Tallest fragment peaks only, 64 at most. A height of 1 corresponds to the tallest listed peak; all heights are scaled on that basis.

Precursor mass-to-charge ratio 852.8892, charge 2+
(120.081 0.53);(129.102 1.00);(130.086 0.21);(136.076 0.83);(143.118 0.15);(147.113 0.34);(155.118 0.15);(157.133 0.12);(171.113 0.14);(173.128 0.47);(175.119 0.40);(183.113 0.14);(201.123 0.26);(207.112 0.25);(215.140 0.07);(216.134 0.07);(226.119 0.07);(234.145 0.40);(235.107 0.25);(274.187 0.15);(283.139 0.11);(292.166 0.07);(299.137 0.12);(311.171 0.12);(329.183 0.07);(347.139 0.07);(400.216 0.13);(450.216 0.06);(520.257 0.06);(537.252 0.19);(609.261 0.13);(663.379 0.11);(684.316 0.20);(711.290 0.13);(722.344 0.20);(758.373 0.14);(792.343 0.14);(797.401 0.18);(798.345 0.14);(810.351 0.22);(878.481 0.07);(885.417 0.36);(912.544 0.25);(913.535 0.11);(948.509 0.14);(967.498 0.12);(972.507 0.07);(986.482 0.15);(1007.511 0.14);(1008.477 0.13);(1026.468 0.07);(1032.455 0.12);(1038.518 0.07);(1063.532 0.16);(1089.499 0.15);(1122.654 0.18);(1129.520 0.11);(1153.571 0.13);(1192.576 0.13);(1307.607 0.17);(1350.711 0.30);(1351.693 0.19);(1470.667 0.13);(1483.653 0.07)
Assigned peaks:
120.081: immonium F
136.076: immonium Y
175.119: y1
207.112: a2
235.107: b2
663.379: y5
948.509: y8
1063.532: y9
1192.576: y10
1307.607: y11
1470.667: y12
Match: AYYDEDGEVFIVER
Certainty: almost certain, 99%
Modified residues: none
Formula: C77H109N17O27
Calculated mass: 1703.7679 Da
Error: -2.4 ppm
Matched intensity: 26%
Bond coverage: 7 of 13
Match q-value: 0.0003
Protein's organism: Nasonia vitripennis
Measured neutral mass: 1703.764 Da

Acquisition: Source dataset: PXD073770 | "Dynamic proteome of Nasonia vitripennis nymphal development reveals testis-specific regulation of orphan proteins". Species: Nasonia vitripennis. Proteins were digested with trypsin. Recorded on Q Exactive HF.